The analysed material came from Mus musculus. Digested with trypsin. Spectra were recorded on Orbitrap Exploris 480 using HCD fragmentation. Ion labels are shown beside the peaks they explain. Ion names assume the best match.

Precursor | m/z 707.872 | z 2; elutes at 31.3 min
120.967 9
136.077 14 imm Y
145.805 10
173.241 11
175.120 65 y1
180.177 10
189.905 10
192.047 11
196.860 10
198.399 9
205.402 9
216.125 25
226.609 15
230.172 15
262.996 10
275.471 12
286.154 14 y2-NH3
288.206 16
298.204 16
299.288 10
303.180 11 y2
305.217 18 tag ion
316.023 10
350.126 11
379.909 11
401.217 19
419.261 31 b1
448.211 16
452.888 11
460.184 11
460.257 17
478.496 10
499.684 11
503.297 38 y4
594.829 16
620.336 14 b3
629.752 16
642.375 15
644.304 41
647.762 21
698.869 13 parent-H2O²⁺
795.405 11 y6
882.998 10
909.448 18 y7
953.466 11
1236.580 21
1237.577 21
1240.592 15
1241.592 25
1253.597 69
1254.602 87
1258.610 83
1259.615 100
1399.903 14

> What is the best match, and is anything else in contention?
(tmtpro)-NSNYESIQR
Match probability: 0.99

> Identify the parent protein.
Protein phosphatase PTC7 homolog (Pptc7, Q6NVE9), residues 249 to 257.

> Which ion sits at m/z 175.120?
For m/z 175.120, the assignment is y1: the last residue (R), charge 1+.

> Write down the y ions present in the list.
y1, y2, y4, y6 and y7.

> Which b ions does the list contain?
b1 and b3.